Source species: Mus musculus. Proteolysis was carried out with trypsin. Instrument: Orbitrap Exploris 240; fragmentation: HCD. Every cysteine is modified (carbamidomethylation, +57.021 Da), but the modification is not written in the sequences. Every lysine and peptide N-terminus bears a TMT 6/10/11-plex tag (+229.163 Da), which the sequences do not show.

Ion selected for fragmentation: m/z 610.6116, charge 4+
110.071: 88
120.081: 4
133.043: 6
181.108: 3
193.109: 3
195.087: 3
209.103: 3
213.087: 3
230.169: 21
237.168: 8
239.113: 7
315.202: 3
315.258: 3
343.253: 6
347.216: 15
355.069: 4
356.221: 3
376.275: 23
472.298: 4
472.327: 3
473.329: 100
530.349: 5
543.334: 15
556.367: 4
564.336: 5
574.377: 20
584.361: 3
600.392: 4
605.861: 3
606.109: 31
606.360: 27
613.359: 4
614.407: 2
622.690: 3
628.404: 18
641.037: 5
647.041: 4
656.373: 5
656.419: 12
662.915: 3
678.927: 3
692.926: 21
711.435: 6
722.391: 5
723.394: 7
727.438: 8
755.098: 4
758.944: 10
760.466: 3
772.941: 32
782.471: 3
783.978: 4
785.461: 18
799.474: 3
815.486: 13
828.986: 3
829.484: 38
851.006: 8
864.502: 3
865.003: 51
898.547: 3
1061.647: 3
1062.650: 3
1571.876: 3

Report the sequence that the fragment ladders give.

In neutral form, the 4+ precursor at m/z 610.6116 has a mass of 2438.417 Da.

Starting from water plus a proton (19.018), the y series reads from the C-terminus:
y1 376.275: +357.257 = K(+229.16)
y2 473.329: +97.054 = P
y3 574.377: +101.048 = T
y4 711.435: +137.058 = H
y5 782.471: +71.036 = A
Whole peptide (MH+) minus the last y ion: 1656.95 = a gap of unknown composition

b ladder (N-terminus first), start = proton (1.007):
b1 343.253: +342.246 = L/I with the terminal +229.16
b2 472.298: +129.045 = E
b3 543.334: +71.036 = A
b4 656.419: +113.085 = L/I
b5 785.461: +129.042 = E
b6 898.547: +113.086 = L/I

From b 898.547, y 782.471 and the neutral mass: 759.41 = a gap of unknown composition

Partial sequence: LEALEL(759.41 Da)AHTPK. I and L are not distinguished.

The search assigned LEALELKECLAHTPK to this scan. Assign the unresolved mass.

759.41 = K[TMT6plex]EC[Carbamidomethyl]L (calculated 759.415)
Its calculated mass is 2438.418 Da, and the precursor gives 2438.417.

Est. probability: 99%
Fragment assignments: [(110.07, "imm(H)"), (133.04, "imm(C(cam))"), (181.11, "internal-AH-CO"), (209.10, "internal-AH"), (230.17, "intact tag"), (237.17, "y2++"), (239.11, "internal-HT"), (315.26, "a1"), (343.25, "b1"), (347.22, "y4-H2O++"), (356.22, "y4++"), (376.28, "y1"), (472.30, "b2"), (473.33, "y2"), (543.33, "b3"), (556.37, "y3-H2O"), (574.38, "y3"), (600.39, "internal-ELK"), (606.11, "precursor-H2O++++"), (606.36, "precursor-NH3++++"), (622.69, "b12+++"), (628.40, "b7++"), (656.37, "b13+++"), (656.42, "b4"), (692.93, "b8++"), (711.44, "y4"), (772.94, "b9++"), (782.47, "y5"), (785.46, "b5"), (829.48, "b10++"), (865.00, "b11++"), (898.55, "b6")]